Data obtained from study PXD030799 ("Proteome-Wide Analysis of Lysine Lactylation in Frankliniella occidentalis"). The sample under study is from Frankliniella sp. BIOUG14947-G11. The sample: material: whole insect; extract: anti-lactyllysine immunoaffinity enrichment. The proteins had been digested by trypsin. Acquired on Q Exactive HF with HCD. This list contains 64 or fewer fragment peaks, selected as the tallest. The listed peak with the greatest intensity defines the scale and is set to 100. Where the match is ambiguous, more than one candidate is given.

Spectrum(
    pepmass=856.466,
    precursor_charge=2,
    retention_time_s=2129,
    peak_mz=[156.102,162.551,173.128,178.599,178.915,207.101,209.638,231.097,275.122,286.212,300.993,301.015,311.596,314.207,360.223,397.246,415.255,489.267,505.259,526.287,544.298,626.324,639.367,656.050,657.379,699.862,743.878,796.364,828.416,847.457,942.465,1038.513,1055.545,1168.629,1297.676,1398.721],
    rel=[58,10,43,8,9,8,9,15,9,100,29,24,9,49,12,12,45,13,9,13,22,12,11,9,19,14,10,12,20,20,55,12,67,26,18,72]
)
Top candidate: K[+72.0211]LTEIINTTHENVK (prob. 0.90)
Chemical formula: C74H126N20O26; Explained intensity: 76%; Bond coverage: 9 of 13; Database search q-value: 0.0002; Observed mass: 1710.917 Da; Order taken from the database: K1-L2, N12-K14
Matched peaks: 173.128 a1, 231.097 internal-TE, 286.212 a2, 314.207 b2, 360.223 y3, 397.246 b3-H2O, 415.255 b3, 489.267 y4, 526.287 b4-H2O, 544.298 b4, 626.324 y5, 639.367 b5-H2O, 657.379 b5, 699.862 y12²⁺, 828.416 y7, 847.457 precursor-H2O²⁺, 942.465 y8, 1038.513 y9-NH3, 1055.545 y9, 1168.629 y10, 1297.676 y11, 1398.721 y12